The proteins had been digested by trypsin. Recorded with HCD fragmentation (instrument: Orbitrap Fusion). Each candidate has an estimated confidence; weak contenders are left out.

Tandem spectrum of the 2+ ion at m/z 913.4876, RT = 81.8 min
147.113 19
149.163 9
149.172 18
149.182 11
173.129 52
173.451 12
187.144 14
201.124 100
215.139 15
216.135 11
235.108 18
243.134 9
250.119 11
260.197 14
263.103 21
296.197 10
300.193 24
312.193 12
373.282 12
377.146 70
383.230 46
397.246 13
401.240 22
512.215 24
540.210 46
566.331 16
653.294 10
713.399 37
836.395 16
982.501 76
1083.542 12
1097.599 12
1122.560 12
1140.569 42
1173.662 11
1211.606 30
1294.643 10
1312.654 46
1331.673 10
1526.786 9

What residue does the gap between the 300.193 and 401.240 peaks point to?
With a residue mass of 101.048, threonine (T) matches the gap of 101.047.

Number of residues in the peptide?
Its length is 18 residues.

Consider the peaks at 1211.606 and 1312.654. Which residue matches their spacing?
Here the gap is 101.048, a match for threonine (T) with its residue mass of 101.048.

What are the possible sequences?
TVVTITAGTPGDFGFSKK
Conf.: 0.99
Competing matches: none

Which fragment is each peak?
147.113 = y_1+ | 173.129 = a_2+ | 187.144 = TI-CO internal | 201.124 = b_2+ | 215.139 = TI internal | 216.135 = SK internal | 235.108 = FS internal | 263.103 = DF internal | 300.193 = b_3+ | 377.146 = GDFG internal | 383.230 = b_4-H2O+ | 401.240 = b_4+ | 566.331 = y_5+ | 713.399 = y_6+ | 982.501 = y_9+ | 1083.542 = y_10+ | 1122.560 = y_11-H2O+ | 1140.569 = y_11+ | 1211.606 = y_12+ | 1294.643 = y_13-H2O+ | 1312.654 = y_13+ | 1526.786 = y_15+